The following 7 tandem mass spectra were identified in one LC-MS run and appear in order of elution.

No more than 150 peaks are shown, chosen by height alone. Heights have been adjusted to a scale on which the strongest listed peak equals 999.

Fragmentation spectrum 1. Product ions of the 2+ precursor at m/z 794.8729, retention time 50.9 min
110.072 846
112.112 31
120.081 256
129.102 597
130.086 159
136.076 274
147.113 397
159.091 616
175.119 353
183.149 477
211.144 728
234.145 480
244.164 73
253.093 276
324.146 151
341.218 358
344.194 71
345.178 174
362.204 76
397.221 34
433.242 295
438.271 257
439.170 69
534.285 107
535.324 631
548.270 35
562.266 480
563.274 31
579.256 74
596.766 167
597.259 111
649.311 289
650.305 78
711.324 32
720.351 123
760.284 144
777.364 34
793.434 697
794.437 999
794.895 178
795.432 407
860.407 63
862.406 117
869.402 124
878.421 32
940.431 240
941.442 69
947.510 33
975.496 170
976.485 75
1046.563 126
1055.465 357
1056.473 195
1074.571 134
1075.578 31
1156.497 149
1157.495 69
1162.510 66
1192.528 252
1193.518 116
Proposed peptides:
* [Delta:H(2)C(2)]-LAWHDAGTYDAQSK	fairly confident
Mods: an acetaldehyde adduct on the N-terminus; Explained intensity: 57%; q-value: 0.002
Identified fragments: {"110.072": "imm H", "112.112": "a1", "129.102": "y1-H2O", "130.086": "y1-NH3", "136.076": "imm Y", "147.113": "y1", "159.091": "imm W", "183.149": "a2", "211.144": "b2", "234.145": "y2", "253.093": "internal-HD", "324.146": "internal-WH", "344.194": "y3-H2O", "345.178": "y3-NH3", "362.204": "y3", "397.221": "b3", "433.242": "y4", "439.170": "internal-WHD", "534.285": "b4", "548.270": "y5", "596.766": "y11 2+", "649.311": "b5", "711.324": "y6", "720.351": "b6", "777.364": "b7", "860.407": "b8-H2O", "869.402": "y8", "878.421": "b8", "940.431": "y9", "1055.465": "y10", "1056.473": "y10 13C", "1156.497": "b10", "1157.495": "b10 13C", "1192.528": "y11"}

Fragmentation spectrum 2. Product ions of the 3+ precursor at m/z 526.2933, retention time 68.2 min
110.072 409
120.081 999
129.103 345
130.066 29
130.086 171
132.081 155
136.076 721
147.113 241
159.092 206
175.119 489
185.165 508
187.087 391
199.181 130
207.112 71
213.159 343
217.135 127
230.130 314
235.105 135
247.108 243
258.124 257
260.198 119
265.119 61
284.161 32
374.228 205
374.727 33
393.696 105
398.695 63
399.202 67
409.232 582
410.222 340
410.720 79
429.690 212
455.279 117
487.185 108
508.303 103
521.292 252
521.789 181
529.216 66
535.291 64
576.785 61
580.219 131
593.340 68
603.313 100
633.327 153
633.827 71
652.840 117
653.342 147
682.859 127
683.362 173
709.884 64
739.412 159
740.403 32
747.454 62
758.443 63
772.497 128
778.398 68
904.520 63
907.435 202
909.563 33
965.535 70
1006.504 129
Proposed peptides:
* VLVLALGDLHVPHR + a calcium ion in place of two protons (+37.947 Da) (site open)	fairly confident
Protein match: Vacuolar protein sorting-associated protein 29 (VPS29, Q9STT2); Location: 2-15
Identified fragments: {"110.072": "imm H", "175.119": "y1", "185.165": "a2", "213.159": "b2", "409.232": "y3", "508.303": "y4", "535.291": "b10 2+", "576.785": "y10 2+", "633.327": "y11 2+", "633.827": "y11 2+ 13C", "682.859": "y12 2+", "683.362": "y12 2+ 13C", "739.412": "y13 2+", "758.443": "y6"}

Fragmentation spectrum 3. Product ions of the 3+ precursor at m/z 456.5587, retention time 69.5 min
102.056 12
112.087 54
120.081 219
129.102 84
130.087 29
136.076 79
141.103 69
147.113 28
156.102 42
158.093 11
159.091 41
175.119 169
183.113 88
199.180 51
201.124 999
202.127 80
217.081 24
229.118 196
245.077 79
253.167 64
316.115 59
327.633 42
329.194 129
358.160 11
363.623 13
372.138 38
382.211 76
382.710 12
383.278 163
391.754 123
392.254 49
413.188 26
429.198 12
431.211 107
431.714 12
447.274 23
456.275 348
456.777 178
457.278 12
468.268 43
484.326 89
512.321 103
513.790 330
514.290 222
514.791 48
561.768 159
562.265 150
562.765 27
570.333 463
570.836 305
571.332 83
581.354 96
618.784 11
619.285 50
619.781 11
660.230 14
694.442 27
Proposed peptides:
* LLREPVDFNNL and a calcium ion in place of two protons (+37.947 Da), position not fixed by the fragments	fairly confident
Identified fragments: {"102.056": "imm E", "112.087": "imm R-NH3", "120.081": "imm F", "199.180": "a2", "229.118": "y2-NH3", "383.278": "b3", "431.211": "b7 2+", "431.714": "b7 2+ 13C", "484.326": "a4", "512.321": "b4", "561.768": "b9 2+", "562.265": "b9 2+ 13C", "562.765": "b9 2+ 13C2", "618.784": "b10 2+", "619.285": "y10-NH3 2+", "619.781": "y10-NH3 2+ 13C", "660.230": "y5"}

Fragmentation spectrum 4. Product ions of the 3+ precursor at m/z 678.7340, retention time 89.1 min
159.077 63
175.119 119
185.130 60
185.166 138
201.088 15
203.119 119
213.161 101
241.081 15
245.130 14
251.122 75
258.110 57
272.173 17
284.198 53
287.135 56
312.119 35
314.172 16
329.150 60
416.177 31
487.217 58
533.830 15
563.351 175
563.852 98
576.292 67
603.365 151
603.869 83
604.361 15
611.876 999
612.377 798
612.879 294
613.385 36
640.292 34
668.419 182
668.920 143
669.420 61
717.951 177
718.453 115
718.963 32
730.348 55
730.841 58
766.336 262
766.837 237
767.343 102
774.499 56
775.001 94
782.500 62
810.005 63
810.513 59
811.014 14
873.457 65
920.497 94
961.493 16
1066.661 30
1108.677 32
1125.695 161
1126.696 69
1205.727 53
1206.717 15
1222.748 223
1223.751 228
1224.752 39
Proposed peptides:
* SAQEAIVLPPFVALAVRPR	confident
Mods: none; Explained intensity: 80%; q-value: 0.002
Identified fragments: {"159.077": "b2", "175.119": "y1", "185.130": "internal-AI", "185.166": "internal-IV-CO", "201.088": "internal-EA", "213.161": "internal-IV", "245.130": "internal-PF", "258.110": "internal-QE", "272.173": "y2", "284.198": "internal-AIV", "287.135": "b3", "314.172": "internal-EAI", "329.150": "internal-AQE", "416.177": "b4", "487.217": "b5", "563.351": "y10 2+", "563.852": "y10 2+ 13C", "603.365": "y11-NH3 2+", "603.869": "y11-NH3 2+ 13C", "611.876": "y11 2+", "612.377": "y11 2+ 13C", "612.879": "y11 2+ 13C2", "613.385": "y11 2+ 13C3", "668.419": "y12 2+", "668.920": "y12 2+ 13C", "669.420": "y12 2+ 13C2", "717.951": "y13 2+", "718.453": "y13 2+ 13C", "774.499": "y14 2+", "775.001": "y14 2+ 13C", "782.500": "y7", "810.005": "y15 2+", "810.513": "y15 2+ 13C", "811.014": "y15 2+ 13C2", "1108.677": "y10-NH3", "1125.695": "y10", "1126.696": "y10 13C", "1205.727": "y11-NH3", "1222.748": "y11", "1223.751": "y11 13C", "1224.752": "y11 13C2"}

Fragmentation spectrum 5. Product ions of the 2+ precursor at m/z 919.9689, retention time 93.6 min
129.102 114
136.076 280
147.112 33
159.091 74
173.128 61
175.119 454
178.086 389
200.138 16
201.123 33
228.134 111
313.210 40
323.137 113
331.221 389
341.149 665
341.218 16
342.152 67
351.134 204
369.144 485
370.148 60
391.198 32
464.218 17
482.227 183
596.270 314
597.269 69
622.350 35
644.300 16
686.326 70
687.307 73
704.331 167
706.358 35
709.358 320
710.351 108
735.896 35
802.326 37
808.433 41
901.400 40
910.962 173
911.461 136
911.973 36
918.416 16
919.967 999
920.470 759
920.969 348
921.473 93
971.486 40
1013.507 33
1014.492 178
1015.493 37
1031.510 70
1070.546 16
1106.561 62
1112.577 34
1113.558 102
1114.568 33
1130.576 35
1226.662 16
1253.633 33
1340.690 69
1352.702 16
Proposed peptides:
* [Acetyl]-YYLNLVLVDEEDRR	fairly confident
Mods: acetylation on the N-terminus; Explained intensity: 89%; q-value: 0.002
Identified fragments: {"136.076": "imm Y", "175.119": "y1", "178.086": "a1", "200.138": "internal-LN-CO", "228.134": "internal-LN", "313.210": "y2-H2O", "331.221": "y2", "341.149": "a2", "341.218": "internal-LNL", "342.152": "a2 13C", "351.134": "b2-H2O", "369.144": "b2", "370.148": "b2 13C", "391.198": "internal-YLN", "464.218": "b3-H2O", "482.227": "b3", "596.270": "b4", "597.269": "b4 13C", "686.326": "y5-H2O", "687.307": "y5-NH3", "704.331": "y5", "709.358": "b5", "735.896": "y12 2+", "802.326": "y6-NH3", "901.400": "y7-NH3", "910.962": "parent-H2O 2+", "911.461": "parent-H2O 2+ 13C", "919.967": "parent 2+", "920.470": "parent 2+ 13C", "920.969": "parent 2+ 13C2", "921.473": "parent 2+ 13C3", "1013.507": "y8-H2O", "1014.492": "y8-NH3", "1015.493": "y8-NH3 13C", "1031.510": "y8", "1112.577": "y9-H2O", "1113.558": "y9-NH3", "1114.568": "y9-NH3 13C", "1130.576": "y9", "1340.690": "y11-NH3"}

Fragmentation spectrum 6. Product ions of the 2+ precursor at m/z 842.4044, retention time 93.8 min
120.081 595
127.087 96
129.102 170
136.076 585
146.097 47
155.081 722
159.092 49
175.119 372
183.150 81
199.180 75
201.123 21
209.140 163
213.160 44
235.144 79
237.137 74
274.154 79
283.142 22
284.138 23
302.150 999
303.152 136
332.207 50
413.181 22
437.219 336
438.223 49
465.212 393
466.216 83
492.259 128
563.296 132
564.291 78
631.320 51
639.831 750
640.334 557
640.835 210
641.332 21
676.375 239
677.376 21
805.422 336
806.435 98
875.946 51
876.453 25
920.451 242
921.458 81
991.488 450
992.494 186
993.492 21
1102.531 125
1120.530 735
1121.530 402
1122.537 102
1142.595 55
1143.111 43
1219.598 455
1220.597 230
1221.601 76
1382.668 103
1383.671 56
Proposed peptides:
* [Delta:H(2)C(2)]-AGFYVEADELASMVR	fairly confident
Mods: an acetaldehyde adduct on the N-terminus; Explained intensity: 74%; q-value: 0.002
Identified fragments: {"120.081": "imm F", "127.087": "a2", "136.076": "imm Y", "155.081": "b2", "175.119": "y1", "274.154": "a3", "284.138": "b3-H2O", "302.150": "b3", "303.152": "b3 13C", "437.219": "a4", "438.223": "a4 13C", "465.212": "b4", "466.216": "b4 13C", "492.259": "y4", "563.296": "y5", "676.375": "y6", "677.376": "y6 13C", "805.422": "y7", "920.451": "y8", "921.458": "y8 13C", "991.488": "y9", "992.494": "y9 13C", "993.492": "y9 13C2", "1120.530": "y10", "1121.530": "y10 13C", "1122.537": "y10 13C2", "1219.598": "y11", "1220.597": "y11 13C", "1221.601": "y11 13C2", "1382.668": "y12", "1383.671": "y12 13C"}

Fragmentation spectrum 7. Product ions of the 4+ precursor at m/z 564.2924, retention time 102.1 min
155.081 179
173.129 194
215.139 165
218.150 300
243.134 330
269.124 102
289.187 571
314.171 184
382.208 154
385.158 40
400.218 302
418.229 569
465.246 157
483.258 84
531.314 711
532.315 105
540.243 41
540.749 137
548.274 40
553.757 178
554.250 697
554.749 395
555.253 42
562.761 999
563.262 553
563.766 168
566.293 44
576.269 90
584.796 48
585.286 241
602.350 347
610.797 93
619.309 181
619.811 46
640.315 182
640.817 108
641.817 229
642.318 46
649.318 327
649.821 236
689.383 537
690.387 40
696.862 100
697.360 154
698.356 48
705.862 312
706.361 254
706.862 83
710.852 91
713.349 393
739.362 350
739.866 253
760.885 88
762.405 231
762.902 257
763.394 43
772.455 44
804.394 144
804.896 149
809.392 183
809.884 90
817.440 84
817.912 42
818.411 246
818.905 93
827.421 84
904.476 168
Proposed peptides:
* QASITTELIEIISGASALEAAK, carrying a calcium ion in place of two protons (+37.947 Da) at an undetermined site	fairly confident
Identified fragments: {"215.139": "internal-IT", "218.150": "y2", "243.134": "internal-EL", "269.124": "b3-H2O", "289.187": "y3", "314.171": "internal-ALE", "382.208": "b4-H2O", "400.218": "b4", "418.229": "y4", "483.258": "b5-H2O", "531.314": "y5", "532.315": "y5 13C", "585.286": "b6-NH3", "602.350": "y6", "640.315": "y13-H2O 2+", "640.817": "y13-H2O 2+ 13C", "649.318": "y13 2+", "649.821": "y13 2+ 13C", "689.383": "y7", "690.387": "y7 13C", "696.862": "y14-H2O 2+", "697.360": "y14-H2O 2+ 13C", "705.862": "y14 2+", "706.361": "y14 2+ 13C", "706.862": "y14 2+ 13C2", "713.349": "b7-H2O", "762.405": "y15 2+", "762.902": "y15 2+ 13C", "817.440": "y9", "817.912": "y16-H2O 2+", "818.411": "y16-NH3 2+", "827.421": "b8-NH3", "904.476": "y10"}

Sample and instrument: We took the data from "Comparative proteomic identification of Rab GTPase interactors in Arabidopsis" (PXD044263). Sample organism: Arabidopsis thaliana. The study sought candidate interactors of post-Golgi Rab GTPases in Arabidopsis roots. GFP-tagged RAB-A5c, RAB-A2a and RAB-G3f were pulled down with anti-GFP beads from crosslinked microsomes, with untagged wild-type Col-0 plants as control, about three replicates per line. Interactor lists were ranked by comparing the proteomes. Conditions of this sample: strain: Col-0; material: roots; treatment: naphthyl acetic acid; dose: 5 µM; time: 3 days after treatment (17 days growth); medium: 0.3x Murashige and Skoog, 1% sucrose, liquid; extract: anti-GFP co-immunoprecipitation of crosslinked microsomes. The protease used was trypsin. The mass spectrometer used for acquisition was Q Exactive.